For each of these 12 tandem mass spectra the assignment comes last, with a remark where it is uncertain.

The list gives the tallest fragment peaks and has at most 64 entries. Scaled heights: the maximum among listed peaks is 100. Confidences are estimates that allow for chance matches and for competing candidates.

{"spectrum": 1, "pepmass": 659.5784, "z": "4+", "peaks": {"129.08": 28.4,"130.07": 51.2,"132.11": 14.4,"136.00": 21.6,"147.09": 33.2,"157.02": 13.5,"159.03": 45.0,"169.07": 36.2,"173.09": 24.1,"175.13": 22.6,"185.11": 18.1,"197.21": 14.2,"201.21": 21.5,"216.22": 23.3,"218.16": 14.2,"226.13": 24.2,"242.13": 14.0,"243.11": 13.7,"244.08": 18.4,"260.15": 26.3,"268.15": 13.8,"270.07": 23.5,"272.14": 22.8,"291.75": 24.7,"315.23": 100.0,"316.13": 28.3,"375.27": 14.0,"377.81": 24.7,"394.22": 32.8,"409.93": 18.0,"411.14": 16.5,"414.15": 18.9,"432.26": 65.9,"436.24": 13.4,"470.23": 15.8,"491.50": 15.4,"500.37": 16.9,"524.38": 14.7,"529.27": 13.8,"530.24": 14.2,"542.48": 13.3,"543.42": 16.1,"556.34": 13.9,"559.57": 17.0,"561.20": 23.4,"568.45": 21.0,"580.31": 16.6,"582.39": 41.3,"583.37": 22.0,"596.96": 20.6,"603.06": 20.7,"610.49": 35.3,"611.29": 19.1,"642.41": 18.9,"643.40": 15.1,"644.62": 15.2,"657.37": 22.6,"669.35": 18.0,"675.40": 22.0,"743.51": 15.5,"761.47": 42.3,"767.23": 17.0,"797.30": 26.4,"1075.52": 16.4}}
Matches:
  KPPAPPSPVQSQS[+79.9663]PSTNWSPAVPAK | 55%
  KPPAPPSPVQS[+79.9663]QSPSTNWSPAVPAK | 15%
  KPPAPPSPVQSQSPS[+79.9663]TNWSPAVPAK | 5%
  KPPAPPSPVQSQSPSTNWS[+79.9663]PAVPAK | 5%
Ion assignments, taking the likeliest candidate: y1 = 147.09; y2 = 218.16; y3 = 315.23; y4 = 414.15; y6 = 582.39; y6^2+ = 291.75; y7 = 669.35; b2 = 226.13; b4 = 394.22; b7 = 675.40; b9^2+ = 436.24; b10^2+ = 500.37; y1-H2O = 129.08; y1-NH3 = 130.07; b7-H2O = 657.37; b13-H3PO4^2+ = 642.41; immonium W = 159.03

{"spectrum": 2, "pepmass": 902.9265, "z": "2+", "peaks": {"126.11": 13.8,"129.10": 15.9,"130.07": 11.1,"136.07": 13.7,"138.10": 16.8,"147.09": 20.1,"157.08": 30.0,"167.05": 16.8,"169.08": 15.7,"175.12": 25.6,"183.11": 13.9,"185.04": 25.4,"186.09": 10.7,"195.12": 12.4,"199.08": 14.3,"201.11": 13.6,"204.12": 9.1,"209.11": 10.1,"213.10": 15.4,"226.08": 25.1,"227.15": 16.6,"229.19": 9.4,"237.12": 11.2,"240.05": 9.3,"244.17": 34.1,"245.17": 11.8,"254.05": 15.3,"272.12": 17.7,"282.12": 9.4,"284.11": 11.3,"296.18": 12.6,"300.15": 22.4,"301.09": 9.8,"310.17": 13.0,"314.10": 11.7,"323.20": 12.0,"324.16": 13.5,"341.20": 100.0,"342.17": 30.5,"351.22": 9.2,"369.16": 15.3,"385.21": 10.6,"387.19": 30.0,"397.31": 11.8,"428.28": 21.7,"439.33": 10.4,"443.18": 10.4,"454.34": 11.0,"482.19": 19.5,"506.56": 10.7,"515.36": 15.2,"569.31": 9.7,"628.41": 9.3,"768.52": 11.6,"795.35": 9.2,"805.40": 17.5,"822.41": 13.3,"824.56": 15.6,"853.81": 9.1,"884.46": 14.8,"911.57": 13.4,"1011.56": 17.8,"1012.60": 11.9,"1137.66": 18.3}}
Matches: no confident match

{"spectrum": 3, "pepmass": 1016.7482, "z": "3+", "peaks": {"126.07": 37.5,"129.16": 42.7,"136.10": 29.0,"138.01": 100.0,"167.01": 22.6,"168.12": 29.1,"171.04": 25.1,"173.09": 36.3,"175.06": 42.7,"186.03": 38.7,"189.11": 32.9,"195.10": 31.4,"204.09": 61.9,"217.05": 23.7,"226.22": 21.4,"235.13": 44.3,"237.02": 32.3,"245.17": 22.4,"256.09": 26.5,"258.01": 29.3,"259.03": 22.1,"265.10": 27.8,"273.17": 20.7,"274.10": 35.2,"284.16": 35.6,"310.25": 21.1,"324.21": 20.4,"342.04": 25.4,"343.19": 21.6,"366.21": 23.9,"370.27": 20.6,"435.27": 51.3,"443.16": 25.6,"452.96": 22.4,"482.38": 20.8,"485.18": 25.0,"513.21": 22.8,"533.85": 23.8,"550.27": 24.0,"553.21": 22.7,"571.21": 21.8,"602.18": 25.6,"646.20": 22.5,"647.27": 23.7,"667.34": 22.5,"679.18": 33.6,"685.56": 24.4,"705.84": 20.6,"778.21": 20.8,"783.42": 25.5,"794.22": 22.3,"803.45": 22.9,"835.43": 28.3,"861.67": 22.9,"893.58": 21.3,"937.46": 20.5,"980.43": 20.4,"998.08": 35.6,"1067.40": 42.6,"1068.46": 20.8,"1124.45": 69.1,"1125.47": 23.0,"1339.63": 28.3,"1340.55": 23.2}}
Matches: unassigned

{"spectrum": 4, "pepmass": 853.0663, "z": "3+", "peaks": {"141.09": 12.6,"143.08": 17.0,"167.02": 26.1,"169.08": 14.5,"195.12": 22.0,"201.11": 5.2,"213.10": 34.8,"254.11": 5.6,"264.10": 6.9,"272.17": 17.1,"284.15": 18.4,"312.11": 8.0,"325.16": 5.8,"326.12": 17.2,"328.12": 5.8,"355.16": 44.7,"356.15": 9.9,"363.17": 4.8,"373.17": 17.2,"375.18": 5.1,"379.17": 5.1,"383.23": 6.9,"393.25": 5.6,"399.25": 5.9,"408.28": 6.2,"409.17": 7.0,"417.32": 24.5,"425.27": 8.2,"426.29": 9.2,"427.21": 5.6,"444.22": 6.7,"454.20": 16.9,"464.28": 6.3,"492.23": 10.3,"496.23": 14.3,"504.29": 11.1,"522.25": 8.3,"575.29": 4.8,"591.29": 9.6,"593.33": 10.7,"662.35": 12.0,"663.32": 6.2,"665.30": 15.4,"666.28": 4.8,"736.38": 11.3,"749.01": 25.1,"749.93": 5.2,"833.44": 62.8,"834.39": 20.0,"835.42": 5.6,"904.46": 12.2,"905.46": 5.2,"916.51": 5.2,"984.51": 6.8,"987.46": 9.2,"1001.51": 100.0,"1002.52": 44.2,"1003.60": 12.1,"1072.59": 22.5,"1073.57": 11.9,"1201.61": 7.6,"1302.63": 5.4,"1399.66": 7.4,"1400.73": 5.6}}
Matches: no peptide assigned

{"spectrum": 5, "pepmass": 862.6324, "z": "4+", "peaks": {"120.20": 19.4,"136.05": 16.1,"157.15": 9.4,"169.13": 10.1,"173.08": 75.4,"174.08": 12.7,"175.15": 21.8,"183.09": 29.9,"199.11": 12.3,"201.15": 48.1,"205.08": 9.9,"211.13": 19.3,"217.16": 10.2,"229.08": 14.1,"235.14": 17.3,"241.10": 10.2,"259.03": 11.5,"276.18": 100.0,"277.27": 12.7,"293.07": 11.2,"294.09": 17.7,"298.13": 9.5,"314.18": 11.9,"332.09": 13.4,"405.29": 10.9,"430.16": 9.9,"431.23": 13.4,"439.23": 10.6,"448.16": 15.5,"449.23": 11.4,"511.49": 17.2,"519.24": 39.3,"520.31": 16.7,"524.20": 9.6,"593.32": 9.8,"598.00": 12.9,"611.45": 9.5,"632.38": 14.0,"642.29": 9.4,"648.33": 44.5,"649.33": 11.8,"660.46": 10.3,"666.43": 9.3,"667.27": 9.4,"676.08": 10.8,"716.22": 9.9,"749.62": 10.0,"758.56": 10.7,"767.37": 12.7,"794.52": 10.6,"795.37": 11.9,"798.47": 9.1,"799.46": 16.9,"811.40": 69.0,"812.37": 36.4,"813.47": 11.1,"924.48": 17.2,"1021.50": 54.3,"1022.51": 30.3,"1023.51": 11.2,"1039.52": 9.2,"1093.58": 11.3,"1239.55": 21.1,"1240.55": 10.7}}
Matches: none found

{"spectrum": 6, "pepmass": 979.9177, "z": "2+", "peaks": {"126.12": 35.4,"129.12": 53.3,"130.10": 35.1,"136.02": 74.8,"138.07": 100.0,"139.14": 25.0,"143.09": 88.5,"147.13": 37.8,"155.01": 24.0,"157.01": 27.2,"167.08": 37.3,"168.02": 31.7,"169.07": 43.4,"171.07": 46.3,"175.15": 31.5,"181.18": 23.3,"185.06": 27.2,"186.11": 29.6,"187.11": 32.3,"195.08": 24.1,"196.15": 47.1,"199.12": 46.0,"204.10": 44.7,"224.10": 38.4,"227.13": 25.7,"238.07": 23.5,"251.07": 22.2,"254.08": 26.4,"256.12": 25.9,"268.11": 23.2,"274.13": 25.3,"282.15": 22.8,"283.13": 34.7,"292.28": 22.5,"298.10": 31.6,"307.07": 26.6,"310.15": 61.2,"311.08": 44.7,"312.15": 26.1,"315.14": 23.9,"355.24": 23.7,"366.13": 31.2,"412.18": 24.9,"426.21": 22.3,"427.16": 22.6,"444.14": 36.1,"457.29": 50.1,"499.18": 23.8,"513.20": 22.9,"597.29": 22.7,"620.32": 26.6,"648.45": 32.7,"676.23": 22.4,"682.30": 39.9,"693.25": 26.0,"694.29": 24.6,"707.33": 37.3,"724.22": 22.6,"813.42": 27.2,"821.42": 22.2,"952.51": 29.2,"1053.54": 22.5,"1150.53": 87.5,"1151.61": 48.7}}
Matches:
  GLEGSPST[+79.9663]PTMNSYFYK | 70%
  GLEGSPS[+79.9663]TPTMNSYFYK | 20%
  GLEGS[+79.9663]PSTPTMNSYFYK | 5%
Ion assignments, taking the likeliest candidate: y1 = 147.13; y2 = 310.15; y3 = 457.29; y4 = 620.32; y5 = 707.33; y6 = 821.42; y7 = 952.51; y8 = 1053.54; y9 = 1150.53; b2 = 171.07; b5 = 444.14; y1-H2O = 129.12; b3-H2O = 282.15; b5-H2O = 426.21; b5-NH3 = 427.16; a2 = 143.09; a6 = 513.20; immonium Y = 136.02; y9 isotope = 1151.61

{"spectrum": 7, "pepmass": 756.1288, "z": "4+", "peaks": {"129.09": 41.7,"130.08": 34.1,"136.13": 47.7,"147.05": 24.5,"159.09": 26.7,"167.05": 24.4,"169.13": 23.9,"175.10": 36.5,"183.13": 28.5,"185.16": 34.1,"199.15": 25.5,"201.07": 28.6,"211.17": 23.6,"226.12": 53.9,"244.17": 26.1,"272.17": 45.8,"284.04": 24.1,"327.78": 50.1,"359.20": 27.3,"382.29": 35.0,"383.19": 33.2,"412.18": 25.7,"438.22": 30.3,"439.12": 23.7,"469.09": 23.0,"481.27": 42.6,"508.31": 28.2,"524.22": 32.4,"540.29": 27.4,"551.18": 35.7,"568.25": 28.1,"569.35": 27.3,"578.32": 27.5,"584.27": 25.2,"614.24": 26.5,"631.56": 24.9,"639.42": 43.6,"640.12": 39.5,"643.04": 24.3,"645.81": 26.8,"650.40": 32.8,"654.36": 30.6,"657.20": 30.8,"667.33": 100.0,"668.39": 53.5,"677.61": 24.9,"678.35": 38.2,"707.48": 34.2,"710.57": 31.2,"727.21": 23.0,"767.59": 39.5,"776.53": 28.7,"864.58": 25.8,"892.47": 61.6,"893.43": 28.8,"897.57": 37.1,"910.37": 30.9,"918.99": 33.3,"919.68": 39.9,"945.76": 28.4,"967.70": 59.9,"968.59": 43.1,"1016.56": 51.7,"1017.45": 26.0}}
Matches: unidentified

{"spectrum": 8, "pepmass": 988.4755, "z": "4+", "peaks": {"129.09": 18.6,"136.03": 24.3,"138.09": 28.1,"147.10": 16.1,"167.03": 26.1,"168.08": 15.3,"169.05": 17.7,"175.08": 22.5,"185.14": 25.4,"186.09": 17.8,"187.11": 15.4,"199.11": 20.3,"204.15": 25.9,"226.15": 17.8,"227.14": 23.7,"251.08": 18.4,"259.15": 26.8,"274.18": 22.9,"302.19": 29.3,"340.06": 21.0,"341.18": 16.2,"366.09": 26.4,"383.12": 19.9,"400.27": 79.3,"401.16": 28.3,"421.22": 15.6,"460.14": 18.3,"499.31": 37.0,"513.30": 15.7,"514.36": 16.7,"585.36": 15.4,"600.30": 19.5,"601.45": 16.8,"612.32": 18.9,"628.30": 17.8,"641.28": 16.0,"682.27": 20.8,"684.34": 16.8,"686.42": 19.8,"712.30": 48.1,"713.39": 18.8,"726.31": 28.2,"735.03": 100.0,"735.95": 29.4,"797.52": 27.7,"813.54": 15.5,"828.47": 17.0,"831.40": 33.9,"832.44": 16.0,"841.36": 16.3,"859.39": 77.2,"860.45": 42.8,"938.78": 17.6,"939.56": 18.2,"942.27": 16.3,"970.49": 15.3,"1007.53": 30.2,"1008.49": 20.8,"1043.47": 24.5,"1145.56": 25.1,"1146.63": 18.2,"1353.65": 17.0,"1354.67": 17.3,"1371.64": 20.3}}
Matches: unknown

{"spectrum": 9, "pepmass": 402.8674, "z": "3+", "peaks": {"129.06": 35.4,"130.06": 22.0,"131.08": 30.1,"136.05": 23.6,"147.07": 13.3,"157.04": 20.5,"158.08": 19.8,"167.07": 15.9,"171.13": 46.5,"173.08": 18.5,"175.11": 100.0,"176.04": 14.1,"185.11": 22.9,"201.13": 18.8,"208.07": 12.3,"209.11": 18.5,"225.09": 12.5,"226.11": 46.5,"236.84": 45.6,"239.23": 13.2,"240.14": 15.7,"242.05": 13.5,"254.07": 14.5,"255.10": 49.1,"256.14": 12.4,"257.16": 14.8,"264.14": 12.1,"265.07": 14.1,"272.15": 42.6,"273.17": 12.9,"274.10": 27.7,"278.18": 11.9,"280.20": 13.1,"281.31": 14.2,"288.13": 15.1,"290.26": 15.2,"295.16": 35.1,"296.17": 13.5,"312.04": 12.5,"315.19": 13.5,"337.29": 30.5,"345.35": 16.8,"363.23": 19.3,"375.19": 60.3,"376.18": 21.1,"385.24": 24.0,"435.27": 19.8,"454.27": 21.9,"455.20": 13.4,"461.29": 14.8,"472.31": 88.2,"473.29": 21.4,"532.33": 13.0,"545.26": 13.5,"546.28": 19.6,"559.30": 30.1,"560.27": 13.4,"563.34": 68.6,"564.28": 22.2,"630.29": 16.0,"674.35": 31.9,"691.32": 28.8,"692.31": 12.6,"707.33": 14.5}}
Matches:
  KPS[+79.9663]PSASPTVR | 70%
  KPSPS[+79.9663]ASPTVR | 25%
Ion assignments, taking the likeliest candidate: y1 = 175.11; y2 = 274.10; y3 = 375.19; y4 = 472.31; y5 = 559.30; y6 = 630.29; b2 = 226.11; y1-H2O = 157.04; y2-NH3 = 257.16; y4-H2O = 454.27; b2-NH3 = 209.11; b3-H3PO4 = 295.16; b5-H3PO4^2+ = 240.14; y5^2+ or b5-H2O^2+ = 280.20; y3 isotope = 376.18; y4 isotope = 473.29; y5 isotope = 560.27

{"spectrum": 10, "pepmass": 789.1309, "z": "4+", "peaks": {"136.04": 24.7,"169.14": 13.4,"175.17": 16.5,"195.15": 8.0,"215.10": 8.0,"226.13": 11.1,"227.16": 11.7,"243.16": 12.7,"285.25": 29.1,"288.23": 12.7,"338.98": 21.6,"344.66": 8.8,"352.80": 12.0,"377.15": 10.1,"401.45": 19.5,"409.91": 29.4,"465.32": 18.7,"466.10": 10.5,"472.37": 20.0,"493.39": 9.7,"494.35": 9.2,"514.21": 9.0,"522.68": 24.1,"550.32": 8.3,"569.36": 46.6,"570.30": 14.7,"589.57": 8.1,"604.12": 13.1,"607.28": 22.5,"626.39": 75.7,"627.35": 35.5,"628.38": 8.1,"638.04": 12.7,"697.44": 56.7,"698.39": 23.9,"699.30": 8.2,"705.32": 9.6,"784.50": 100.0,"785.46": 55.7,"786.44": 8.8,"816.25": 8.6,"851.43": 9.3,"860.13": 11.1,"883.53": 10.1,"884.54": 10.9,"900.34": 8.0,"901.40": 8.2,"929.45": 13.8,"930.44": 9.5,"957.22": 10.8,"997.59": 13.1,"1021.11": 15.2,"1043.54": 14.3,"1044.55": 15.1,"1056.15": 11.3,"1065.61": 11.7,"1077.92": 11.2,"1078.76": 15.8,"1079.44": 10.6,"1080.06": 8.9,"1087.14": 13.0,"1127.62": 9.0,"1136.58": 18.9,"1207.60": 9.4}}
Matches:
  LEIHGGPPQNYIS[+79.9663]SHTSEENVSAGPAILR | 35%
  LEIHGGPPQNYISS[+79.9663]HTSEENVSAGPAILR | 30%
  LEIHGGPPQNYISSHTS[+79.9663]EENVSAGPAILR | 20%
  LEIHGGPPQNYISSHT[+79.9663]SEENVSAGPAILR | 15%
Ion assignments, taking the likeliest candidate: y1 = 175.17; y2 = 288.23; y4 = 472.37; y5 = 569.36; y5^2+ = 285.25; y6 = 626.39; y7 = 697.44; y8 = 784.50; y9 = 883.53; y10 = 997.59; y19^2+ = 1056.15; b2 = 243.16; b4 = 493.39; b5 = 550.32; b6 = 607.28; b7^2+ = 352.80; b9 = 929.45; b10 = 1043.54; b19^2+ = 1079.44; b20-H3PO4^2+ = 1087.14; a2 = 215.10; b8^2+ or y3 = 401.45; b9^2+ or a4 = 465.32; immonium Y = 136.04; y5 isotope = 570.30; y6 isotope = 627.35; y7 isotope = 698.39; y8 isotope = 785.46; b9 isotope = 930.44

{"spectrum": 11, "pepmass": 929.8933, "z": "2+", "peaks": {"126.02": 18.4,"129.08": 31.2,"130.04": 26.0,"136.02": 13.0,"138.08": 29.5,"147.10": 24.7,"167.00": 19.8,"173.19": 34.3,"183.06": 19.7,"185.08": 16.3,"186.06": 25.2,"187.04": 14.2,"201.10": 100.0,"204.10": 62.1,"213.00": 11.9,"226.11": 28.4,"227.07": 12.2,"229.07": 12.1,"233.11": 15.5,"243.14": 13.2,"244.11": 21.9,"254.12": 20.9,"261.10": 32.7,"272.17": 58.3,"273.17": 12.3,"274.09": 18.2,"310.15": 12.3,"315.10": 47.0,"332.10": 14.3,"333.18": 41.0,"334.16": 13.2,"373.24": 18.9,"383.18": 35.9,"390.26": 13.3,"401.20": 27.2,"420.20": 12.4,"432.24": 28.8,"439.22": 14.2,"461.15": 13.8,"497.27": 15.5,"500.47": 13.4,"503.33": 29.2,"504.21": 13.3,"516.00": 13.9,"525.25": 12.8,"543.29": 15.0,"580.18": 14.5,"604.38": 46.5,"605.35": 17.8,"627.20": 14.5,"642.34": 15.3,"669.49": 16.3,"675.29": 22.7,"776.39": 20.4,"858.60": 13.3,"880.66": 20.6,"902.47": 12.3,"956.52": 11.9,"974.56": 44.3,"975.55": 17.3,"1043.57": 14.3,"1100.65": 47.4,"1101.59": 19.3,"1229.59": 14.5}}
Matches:
  EAAEMEGS[+79.9663]PTTATAVEGK | 99%
Ion assignments: y1 = 147.10; y2 = 204.10; y3 = 333.18; y4 = 432.24; y5 = 503.33; y6 = 604.38; y7 = 675.29; y8 = 776.39; y9^2+ = 439.22; y10 = 974.56; b2 = 201.10; b3 = 272.17; b4 = 401.20; y1-H2O = 129.08; y2-H2O = 186.06; y10-H2O = 956.52; y11-H3PO4 = 1043.57; y12-H3PO4 = 1100.65; y13-H3PO4 = 1229.59; b2-H2O = 183.06; b3-H2O = 254.12; b4-H2O = 383.18; a2 = 173.19; a3 = 244.11; a4 = 373.24; y6 isotope = 605.35; y10 isotope = 975.55; y12-H3PO4 isotope = 1101.59

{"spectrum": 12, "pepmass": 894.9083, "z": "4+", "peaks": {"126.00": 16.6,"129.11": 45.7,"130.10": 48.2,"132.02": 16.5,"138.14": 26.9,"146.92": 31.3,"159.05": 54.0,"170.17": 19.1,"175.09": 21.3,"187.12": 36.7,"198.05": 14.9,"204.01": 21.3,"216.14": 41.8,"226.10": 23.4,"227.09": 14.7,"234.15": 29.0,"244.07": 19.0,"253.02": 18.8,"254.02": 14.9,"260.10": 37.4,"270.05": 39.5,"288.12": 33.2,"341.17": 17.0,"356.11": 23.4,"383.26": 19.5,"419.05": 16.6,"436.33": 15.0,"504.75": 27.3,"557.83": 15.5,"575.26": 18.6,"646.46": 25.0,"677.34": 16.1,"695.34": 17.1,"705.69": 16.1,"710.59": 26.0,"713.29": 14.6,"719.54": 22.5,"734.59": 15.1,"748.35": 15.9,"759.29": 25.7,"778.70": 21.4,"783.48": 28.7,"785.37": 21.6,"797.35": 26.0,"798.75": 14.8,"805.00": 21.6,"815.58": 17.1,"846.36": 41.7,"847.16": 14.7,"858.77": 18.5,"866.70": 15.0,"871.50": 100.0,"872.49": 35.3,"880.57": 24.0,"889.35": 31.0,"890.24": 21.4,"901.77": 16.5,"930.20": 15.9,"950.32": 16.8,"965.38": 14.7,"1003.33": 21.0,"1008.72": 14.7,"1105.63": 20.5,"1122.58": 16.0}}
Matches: unassigned

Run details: Sample species: Mus musculus. Measurements were performed with Orbitrap Fusion Lumos as the instrument. The fragment scans are low resolution (about ±0.5 m/z).